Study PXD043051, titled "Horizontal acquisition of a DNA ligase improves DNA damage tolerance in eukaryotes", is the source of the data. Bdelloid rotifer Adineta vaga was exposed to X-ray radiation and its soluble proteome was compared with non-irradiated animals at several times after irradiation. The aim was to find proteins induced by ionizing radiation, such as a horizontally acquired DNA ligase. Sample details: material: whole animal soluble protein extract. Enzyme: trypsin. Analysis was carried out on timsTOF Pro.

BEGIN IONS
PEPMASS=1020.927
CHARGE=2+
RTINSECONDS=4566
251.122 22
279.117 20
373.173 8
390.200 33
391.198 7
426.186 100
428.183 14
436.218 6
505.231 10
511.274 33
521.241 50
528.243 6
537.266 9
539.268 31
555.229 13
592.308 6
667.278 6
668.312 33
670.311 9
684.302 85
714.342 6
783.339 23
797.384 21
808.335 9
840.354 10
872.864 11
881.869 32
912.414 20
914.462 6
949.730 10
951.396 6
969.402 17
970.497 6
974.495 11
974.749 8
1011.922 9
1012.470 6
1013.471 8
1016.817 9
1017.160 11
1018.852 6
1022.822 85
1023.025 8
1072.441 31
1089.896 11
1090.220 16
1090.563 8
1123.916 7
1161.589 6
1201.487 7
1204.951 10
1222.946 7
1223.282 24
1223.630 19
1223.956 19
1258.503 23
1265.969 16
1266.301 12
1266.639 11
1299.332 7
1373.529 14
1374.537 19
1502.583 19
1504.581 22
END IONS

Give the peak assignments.
390.200 [y3 +NEK] | 521.241 [y4 +M] | 684.302 [y5 +Y] | 797.384 [y6 +I] | 912.414 [y7 +D] | 1072.441 [y8 +C[Carbamidomethyl]] | 1201.487 [y9 +E] | 1258.503 [y10 +G] | 1373.529 [y11 +D] | 1502.583 [y12 +E] | 808.335 [y13^2 +I] | 881.869 [y14^2 +F] | 279.117 [b2 +MF] | 426.186 [b3 +F] | 539.268 [b4 +I] | 668.312 [b5 +E] | 783.339 [b6 +D] | 840.354 [b7 +G] | 969.402 [b8 +E] | 373.173 [y3-NH3] | 667.278 [y5-NH3] | 872.864 [y14-H2O^2] | 951.396 [b8-H2O] | 251.122 [a2] | 511.274 [a4] | 1011.922 [precursor-H2O^2] | 505.231 [FIED internal] | 1374.537 [y11 13C]

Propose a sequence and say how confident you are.
MFFIEDGEC[Carbamidomethyl]DIYMNEK (secure)

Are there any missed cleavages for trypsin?
No missed cleavages.

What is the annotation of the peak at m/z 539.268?
That's b4 at m/z 539.268, in other words the first 4 residues (MFFI), charge 1+.

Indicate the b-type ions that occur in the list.
b2, b3, b4, b5, b6, b7 and b8.